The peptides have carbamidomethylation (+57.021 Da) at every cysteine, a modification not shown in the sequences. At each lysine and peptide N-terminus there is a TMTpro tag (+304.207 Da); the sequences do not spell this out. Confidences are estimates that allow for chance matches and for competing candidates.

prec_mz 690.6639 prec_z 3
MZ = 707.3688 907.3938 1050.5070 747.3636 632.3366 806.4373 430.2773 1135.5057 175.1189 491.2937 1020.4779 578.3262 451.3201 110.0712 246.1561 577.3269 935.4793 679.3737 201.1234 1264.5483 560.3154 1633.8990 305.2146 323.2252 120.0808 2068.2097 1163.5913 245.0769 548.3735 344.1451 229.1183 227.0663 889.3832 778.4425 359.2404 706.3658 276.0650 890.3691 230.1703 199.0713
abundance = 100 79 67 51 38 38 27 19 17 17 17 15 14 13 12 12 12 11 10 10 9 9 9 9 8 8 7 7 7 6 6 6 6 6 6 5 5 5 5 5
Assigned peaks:
175.1189: y1 +R
246.1561: y2 +A
359.2404: y3 +I
430.2773: y4 +A
632.3366: y6 +SD
747.3636: y7 +D
907.3938: y8 +C
1020.4779: y9 +L
1135.5057: y10 +D
1264.5483: y11 +E
491.2937: b1 +W
578.3262: b2 +S
707.3688: b3 +E
806.4373: b4 +V
935.4793: b5 +E
1050.5070: b6 +D
1163.5913: b7 +L
889.3832: y8-18
890.3691: y8-17
560.3154: b2-18
679.3737: a3
778.4425: a4
201.1234: int(EV-28)
227.0663: int(ED-18)
229.1183: int(EV)
245.0769: int(ED)
276.0650: int(CD)
344.1451: int(VED)
305.2146: intact tag
ID: WSEVEDLCDSDAIAR
How sure: confident, 99%
Mods: only the fixed ones
Molecular formula: C81[13C]7H137N21[15N]2O32S
Calculated monoisotopic mass: 2068.9696 Da
Mass error: +0.1 ppm
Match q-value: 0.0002
Protein match: Ribosomal protein S6 kinase delta-1 (Rps6kc1, A0A0G2KB60)
Residues the ladder does not order: S10-D11

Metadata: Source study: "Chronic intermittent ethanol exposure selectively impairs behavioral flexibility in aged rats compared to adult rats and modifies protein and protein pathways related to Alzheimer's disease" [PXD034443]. The sample analysed here came from Rattus norvegicus. Sample conditions: material: hippocampus; time: aged (70 weeks old at start); tmt mix: ethanol gavage and water gavage rats; fraction: 10. The proteins had been digested by trypsin. Tandem mass spectra were obtained on Q Exactive HF.